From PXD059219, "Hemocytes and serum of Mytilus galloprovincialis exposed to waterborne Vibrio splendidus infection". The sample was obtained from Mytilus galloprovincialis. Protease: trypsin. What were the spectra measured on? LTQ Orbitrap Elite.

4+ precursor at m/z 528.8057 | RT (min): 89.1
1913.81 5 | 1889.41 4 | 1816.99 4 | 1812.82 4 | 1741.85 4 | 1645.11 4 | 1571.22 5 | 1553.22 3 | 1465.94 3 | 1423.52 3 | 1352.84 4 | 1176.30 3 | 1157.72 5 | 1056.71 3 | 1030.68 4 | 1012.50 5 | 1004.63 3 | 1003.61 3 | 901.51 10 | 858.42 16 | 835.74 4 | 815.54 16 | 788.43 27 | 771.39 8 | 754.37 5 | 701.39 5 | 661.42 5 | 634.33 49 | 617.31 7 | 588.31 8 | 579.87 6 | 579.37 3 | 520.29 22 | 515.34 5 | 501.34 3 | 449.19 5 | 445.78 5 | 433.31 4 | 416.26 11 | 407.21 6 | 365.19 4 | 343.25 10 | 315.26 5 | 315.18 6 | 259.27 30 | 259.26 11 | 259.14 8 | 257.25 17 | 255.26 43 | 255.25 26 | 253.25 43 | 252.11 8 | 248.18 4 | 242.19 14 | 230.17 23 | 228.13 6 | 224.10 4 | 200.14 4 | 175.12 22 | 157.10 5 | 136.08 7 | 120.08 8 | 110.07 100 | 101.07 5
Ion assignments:
ion	m/z
immonium H	110.07
y1	175.12
whole tag	230.17
y2-17	259.14
int HNL	365.19
y3	407.21
b5^2+	515.34
y4	520.29
b7^2+	579.37
y5-17	617.31
y5	634.33
y6-17	754.37
y6	771.39
b3	815.54
y7	858.42
y9	1012.50
b7	1157.72
What it could be:
- (+229.16)-K(+229.16)LDITAGPSHNLMTR (prob. 98%)
Modifications: a TMT 6/10/11-plex tag on the N-terminus and a TMT 6/10/11-plex tag on K1; Calculated mass: 2111.1927 Da; Precursor error: +0.5 ppm; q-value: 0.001; Protein's organism: Mytilus galloprovincialis; Precursor neutral mass: 2111.194 Da; Order not shown by the fragments: K1-D3, I4-T5, M13-T14